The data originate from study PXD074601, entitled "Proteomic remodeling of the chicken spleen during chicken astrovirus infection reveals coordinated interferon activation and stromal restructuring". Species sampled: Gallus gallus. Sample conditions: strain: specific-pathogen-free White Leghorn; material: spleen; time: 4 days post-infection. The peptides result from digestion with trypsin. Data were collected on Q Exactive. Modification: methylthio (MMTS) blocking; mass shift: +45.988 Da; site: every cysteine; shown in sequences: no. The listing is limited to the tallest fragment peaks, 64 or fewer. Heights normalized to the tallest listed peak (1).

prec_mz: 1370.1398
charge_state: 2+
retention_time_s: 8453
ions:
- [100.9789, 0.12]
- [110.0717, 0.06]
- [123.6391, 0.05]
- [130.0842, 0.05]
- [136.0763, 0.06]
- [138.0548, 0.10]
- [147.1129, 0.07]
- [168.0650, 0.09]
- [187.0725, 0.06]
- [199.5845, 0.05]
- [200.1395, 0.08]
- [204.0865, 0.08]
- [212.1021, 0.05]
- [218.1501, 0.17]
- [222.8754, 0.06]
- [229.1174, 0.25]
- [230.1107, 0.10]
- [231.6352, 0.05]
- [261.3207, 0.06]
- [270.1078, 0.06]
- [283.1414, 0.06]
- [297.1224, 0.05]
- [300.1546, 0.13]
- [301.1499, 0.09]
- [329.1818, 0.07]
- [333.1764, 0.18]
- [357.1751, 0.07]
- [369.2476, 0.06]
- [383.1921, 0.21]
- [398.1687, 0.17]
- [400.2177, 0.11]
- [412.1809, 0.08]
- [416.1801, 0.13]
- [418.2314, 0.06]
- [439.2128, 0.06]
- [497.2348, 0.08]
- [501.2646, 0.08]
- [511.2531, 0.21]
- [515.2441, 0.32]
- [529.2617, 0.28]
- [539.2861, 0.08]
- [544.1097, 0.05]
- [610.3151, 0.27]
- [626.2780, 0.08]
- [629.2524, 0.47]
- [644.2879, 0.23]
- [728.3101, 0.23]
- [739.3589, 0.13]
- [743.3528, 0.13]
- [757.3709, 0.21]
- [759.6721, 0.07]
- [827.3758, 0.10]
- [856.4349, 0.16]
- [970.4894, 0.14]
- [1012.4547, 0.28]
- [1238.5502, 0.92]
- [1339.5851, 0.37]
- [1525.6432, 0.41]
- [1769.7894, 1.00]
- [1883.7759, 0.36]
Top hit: IDATQVEVNPFGETPEGQVVCFDAK
Certainty: secure, 99%
Molecular formula: C119H183N29O41S2
Monoisotopic mass: 2738.2568 Da
Error: +3.0 ppm
Bond coverage: 15 of 24
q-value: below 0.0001
Species: Gallus gallus
Neutral mass: 2738.265 Da
Order taken from the database: I1-D2, T4-Q5, V6-E7, P10-F11, G12-E13, P15-E16, G17-Q18, V20-F22
What each peak is: {"147.11": "y1 +K", "218.15": "y2 +A", "333.18": "y3 +D", "728.31": "y6 +VCF", "827.38": "y7 +V", "1012.45": "y9 +GQ", "1238.55": "y11 +PE", "1339.59": "y12 +T", "1525.64": "y14 +GE", "1769.79": "y16 +PF", "229.12": "b2 +ID", "300.15": "b3 +A", "529.26": "b5 +TQ", "757.37": "b7 +VE", "856.43": "b8 +V", "970.49": "b9 +N", "130.08": "y1-NH3", "200.14": "y2-H2O", "383.19": "b4-H2O", "511.25": "b5-H2O", "610.32": "b6-H2O", "739.36": "b7-H2O", "501.26": "a5", "187.07": "int DA", "212.10": "int NP", "230.11": "int TQ", "283.14": "int ATQ-H2O", "301.15": "int ATQ", "329.18": "int TQV", "357.18": "int QVE", "400.22": "int ATQV", "412.18": "int PEGQ", "416.18": "int DATQ"}